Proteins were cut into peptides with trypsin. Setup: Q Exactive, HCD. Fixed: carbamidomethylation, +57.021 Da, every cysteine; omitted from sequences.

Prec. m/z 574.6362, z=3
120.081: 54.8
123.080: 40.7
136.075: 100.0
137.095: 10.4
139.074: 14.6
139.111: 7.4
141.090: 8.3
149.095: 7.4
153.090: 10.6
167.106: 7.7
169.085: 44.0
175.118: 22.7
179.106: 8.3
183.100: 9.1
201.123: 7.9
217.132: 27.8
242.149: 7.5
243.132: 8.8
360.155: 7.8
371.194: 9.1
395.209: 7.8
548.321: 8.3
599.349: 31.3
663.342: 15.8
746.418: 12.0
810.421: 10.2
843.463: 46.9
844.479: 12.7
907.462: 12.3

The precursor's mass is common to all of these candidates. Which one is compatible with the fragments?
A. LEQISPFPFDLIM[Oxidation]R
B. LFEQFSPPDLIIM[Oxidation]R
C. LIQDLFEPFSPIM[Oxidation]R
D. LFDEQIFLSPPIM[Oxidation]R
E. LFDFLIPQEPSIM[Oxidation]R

Best fit: A
The number of matched b and y ions is 7 for A, 2 for B, 1 for C, 1 for D and 1 for E.

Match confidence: 0.99
Interpreted peaks: 120.081 (Imm-F), 175.118 (y1), 243.132 (b2), 360.155 (internal-PFD), 371.194 (b3), 548.321 (y4), 599.349 (y5-CH4SO), 663.342 (y5), 746.418 (y6-CH4SO), 810.421 (y6), 907.462 (y7)